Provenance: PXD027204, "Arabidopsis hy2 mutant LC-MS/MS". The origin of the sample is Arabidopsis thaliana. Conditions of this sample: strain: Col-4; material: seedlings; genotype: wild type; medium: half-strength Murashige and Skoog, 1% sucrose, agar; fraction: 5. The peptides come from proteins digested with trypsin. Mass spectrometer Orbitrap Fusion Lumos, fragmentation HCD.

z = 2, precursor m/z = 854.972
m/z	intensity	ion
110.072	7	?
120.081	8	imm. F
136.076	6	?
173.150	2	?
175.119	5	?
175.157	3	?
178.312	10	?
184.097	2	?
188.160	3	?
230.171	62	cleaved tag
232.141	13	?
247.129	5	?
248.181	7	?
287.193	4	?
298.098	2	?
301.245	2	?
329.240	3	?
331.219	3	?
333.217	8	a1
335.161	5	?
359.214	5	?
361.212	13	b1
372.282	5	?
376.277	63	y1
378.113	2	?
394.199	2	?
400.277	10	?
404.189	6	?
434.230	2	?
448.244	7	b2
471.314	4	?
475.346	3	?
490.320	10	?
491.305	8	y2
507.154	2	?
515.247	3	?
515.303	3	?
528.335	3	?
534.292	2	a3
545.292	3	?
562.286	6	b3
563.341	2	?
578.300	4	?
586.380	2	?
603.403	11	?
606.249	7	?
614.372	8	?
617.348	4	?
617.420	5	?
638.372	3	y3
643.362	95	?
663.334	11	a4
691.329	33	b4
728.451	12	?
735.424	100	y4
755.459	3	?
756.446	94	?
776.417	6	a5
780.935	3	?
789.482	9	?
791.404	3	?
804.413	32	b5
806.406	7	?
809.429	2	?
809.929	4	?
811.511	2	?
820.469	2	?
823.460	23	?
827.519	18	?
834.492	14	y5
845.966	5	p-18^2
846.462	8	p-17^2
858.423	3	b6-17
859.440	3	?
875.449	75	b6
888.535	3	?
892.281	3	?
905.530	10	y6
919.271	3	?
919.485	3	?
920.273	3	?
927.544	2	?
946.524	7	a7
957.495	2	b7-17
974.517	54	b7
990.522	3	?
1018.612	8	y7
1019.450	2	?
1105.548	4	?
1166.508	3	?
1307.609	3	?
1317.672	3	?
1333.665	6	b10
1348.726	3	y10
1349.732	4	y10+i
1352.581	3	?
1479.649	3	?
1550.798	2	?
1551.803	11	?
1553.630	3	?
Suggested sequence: (+229.16)-MSNELAVPFDK(+229.16) (prob. 99%)
PTMs: a TMT 6/10/11-plex tag on the N-terminus and a TMT 6/10/11-plex tag on K11 | Monoisotopic mass: 1707.9271 Da | Intensity explained: 52% | Cleavages seen: 10 of 10 | Precursor neutral mass: 1707.929 Da | Stretches of unproven order: none